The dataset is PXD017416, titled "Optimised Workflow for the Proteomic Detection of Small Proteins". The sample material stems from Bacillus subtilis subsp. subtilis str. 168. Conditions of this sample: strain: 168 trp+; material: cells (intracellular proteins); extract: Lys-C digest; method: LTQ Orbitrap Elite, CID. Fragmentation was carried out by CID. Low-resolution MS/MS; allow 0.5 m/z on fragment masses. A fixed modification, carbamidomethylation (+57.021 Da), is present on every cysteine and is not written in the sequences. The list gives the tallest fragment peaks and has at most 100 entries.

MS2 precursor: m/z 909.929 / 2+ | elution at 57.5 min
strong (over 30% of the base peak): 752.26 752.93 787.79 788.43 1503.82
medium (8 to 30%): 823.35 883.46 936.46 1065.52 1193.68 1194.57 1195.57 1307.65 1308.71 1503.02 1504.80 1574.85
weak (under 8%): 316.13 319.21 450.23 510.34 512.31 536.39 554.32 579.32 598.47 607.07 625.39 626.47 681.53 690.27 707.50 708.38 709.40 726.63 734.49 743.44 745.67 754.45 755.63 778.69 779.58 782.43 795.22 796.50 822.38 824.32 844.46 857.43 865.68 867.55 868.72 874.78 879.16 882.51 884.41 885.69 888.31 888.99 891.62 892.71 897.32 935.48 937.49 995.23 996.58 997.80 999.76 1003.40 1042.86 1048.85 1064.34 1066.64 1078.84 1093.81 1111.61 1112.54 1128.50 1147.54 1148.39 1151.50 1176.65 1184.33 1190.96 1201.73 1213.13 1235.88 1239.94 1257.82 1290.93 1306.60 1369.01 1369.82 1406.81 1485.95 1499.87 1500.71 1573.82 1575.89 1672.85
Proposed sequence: MIAPVLEELDQ(+0.98)EMGDK
Conf.: almost certain, 98%
Modified residues: deamidation on Q11
Backbone bonds with an ion: 13 of 15
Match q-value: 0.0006
Protein match: Thioredoxin (trxA, P14949)
Protein's organism: Bacillus subtilis
Neutral mass: 1817.843 Da
Peaks accounted for:
319.21,y3
450.23,y4
579.32,y5
708.38,y6
823.35,y7
936.46,y8
1065.52,y9
1194.57,y10
1307.65,y11
1406.81,y12
1503.82,y13
752.26,y13++
1574.85,y14
787.79,y14++
316.13,b3
512.31,b5
625.39,b6
754.45,b7
883.46,b8
996.58,b9
1111.61,b10
1369.82,b12
1672.85,b15
1176.65,y10-H2O
626.47,b6 iso1
709.40,y6 iso1
755.63,b7 iso1
824.32,y7 iso1
884.41,b8 iso1
937.49,y8 iso1
1066.64,y9 iso1
1195.57,y10 iso1
1308.71,y11 iso1
1504.80,y13 iso1
1575.89,y14 iso1